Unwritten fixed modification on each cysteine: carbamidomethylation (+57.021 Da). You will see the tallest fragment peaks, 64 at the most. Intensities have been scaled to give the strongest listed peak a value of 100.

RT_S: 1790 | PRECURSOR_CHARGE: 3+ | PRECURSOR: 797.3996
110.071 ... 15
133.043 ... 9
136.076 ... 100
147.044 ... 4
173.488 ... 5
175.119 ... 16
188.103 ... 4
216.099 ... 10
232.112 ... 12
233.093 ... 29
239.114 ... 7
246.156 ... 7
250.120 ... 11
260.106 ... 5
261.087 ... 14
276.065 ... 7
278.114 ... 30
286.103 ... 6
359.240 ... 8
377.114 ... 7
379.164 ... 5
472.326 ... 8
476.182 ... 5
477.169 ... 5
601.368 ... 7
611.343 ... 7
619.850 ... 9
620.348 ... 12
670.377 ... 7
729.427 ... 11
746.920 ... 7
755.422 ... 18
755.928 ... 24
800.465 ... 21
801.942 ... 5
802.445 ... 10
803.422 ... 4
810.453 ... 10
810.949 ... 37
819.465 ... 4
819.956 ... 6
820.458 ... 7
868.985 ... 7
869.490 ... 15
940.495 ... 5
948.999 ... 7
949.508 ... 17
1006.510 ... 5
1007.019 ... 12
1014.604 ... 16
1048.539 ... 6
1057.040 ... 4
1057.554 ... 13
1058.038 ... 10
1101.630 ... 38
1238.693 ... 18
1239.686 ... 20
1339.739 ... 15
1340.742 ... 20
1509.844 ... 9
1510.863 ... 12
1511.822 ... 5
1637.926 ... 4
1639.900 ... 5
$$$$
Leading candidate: YNTDCVQGLTHSK(hib)AQEILAR
Posterior probability: 0.90
Also possible: none close
Modifications: hydroxyisobutyrylation on K13 | Theoretical neutral mass: 2389.1696 Da | Precursor error: +3.1 ppm | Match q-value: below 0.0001 | Protein match: Sodium/potassium-transporting ATPase subunit alpha-3 (Atp1a3, Q6PIC6) | Residues: 45-64 | Residues whose order the peaks leave open: Y1-N2, G8-L9
Fragment annotation: 136.076: immonium Y, 1101.630: y(9), 810.949: y(14)-17^2, 278.114: b(2), 755.928: y(13)^2 iso1, 800.465: y(7), 1340.742: y(11) iso1, 1239.686: y(10) iso1, 1238.693: y(10), 755.422: y(13)^2, 1014.604: y(8), 175.119: y(1), 1339.739: y(11), 110.071: immonium H, 261.087: b(2)-17, 1007.019: y(17)^2 iso1, 620.348: y(10)^2 iso1, 729.427: y(6), 250.120: a(2), 216.099: int NT, 810.453: y(14)-18^2, 133.043: immonium C(cam), 619.850: y(10)^2, 1509.844: y(13), 359.240: y(3), 472.326: y(4), 611.343: y(10)-17^2, 246.156: y(2), 377.114: int TDC, 276.065: int DC, 601.368: y(5), 868.985: y(15)^2, 948.999: y(16)^2, 670.377: y(11)^2, 239.114: int TH, 746.920: y(13)-17^2, 1048.539: y(18)-17^2, 1006.510: y(17)^2, 379.164: b(3), 940.495: y(16)-17^2, 477.169: b(4)-17, 476.182: b(4)-18, 260.106: b(2)-18, 1637.926: y(14), 819.465: y(14)^2, 188.103: int NT-28, 1057.040: y(18)^2

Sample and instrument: Sample from Mus musculus. Protease used: trypsin. Measured on Q Exactive Plus (HCD).